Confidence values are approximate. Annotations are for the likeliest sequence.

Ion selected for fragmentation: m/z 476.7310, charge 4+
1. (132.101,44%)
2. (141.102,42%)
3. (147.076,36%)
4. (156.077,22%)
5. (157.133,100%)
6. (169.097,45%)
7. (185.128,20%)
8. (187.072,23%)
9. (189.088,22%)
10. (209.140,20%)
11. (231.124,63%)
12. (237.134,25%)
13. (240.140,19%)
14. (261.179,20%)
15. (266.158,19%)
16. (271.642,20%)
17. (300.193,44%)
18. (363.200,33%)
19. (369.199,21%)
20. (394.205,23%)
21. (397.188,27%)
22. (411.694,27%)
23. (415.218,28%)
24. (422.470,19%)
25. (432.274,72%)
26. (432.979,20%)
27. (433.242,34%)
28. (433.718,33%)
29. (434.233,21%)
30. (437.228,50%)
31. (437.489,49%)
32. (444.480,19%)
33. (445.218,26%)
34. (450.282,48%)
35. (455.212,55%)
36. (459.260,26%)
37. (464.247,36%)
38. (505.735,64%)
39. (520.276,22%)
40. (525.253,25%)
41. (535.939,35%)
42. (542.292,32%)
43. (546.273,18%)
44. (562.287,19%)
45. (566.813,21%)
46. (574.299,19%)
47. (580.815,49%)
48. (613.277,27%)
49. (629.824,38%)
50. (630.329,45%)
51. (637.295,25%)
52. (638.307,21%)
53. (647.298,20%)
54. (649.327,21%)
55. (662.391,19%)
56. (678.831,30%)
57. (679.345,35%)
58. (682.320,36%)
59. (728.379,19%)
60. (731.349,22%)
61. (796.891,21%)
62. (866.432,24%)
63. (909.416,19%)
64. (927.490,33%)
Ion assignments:
y1 156.077
y3 369.199
y5 637.295
y7^2 411.694
y8 909.416
y8^2 455.212
y9^2 505.735
b4 397.188
b5 525.253
Putative IDs: {"MPPAQQQITSGQMHRGH": "90%"}
Molecular formula: C78H126N28O24S2; Precursor mass error: +0.4 ppm; Cleavages seen: 8 of 16; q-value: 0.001; Protein: Talin-1 (TLN1, Q9Y490); Order not shown by the fragments: M1-A4, Q6-I8, G11-Q12, M13-H14, R15-G16

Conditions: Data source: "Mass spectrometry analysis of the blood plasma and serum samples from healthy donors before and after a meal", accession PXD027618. The sample was prepared from Homo sapiens. No enzymatic digestion preceded the measurement of these peptides. Recorded on Q Exactive HF.